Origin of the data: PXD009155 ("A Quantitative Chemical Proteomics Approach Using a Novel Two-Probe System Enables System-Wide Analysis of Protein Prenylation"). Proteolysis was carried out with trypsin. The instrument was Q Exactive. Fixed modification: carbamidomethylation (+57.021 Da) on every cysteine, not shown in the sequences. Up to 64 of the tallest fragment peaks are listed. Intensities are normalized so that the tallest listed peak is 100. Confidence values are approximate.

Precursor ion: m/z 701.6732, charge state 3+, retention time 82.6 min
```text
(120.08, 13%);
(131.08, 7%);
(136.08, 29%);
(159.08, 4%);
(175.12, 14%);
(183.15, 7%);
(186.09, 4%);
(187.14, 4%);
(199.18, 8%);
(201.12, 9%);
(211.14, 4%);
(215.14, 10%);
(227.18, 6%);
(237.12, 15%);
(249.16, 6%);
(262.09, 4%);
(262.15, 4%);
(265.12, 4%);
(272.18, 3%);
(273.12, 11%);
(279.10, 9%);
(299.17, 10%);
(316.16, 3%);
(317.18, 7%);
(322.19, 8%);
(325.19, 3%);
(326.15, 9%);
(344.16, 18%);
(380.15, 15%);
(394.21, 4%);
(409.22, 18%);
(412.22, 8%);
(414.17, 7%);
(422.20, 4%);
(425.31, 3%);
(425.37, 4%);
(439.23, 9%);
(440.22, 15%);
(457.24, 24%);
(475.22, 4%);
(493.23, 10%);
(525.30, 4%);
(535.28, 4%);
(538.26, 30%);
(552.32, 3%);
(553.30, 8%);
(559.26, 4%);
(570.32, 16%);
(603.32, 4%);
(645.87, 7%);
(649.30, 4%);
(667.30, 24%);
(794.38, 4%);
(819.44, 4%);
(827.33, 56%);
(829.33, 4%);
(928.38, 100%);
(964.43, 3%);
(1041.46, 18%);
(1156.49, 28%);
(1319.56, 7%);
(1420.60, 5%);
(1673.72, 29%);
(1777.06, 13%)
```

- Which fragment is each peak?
  175.12 [y1], 322.19 [y2], 409.22 [y3], 538.26 [y4], 667.30 [y5], 827.33 [y6], 414.17 [y6(2+)], 928.38 [y7], 1041.46 [y8], 1156.49 [y9], 1319.56 [y10], 1420.60 [y11], 159.08 [b2], 273.12 [b3], 344.16 [b4], 457.24 [b5], 570.32 [b6], 649.30 [y5-H2O], 326.15 [b4-H2O], 439.23 [b5-H2O], 440.22 [b5-NH3], 552.32 [b6-H2O], 553.30 [b6-NH3], 131.08 [a2], 316.16 [a4], 186.09 [int AN], 187.14 [int LT-CO], 199.18 [int LI-CO], 215.14 [int LT], 227.18 [int LI], 237.12 [int TY-CO], 262.09 [int TC], 265.12 [int TY], 279.10 [int YD], 299.17 [int NAL], 380.15 [int TYD], 493.23 [int LTYD], 120.08 [imm. F], 136.08 [imm. Y]

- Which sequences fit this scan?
  SANALILTYDITCEESFR (confidence 0.99)

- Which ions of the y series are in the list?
  y1, y2, y3, y4, y5, y6, y7, y8, y9, y10 and y11.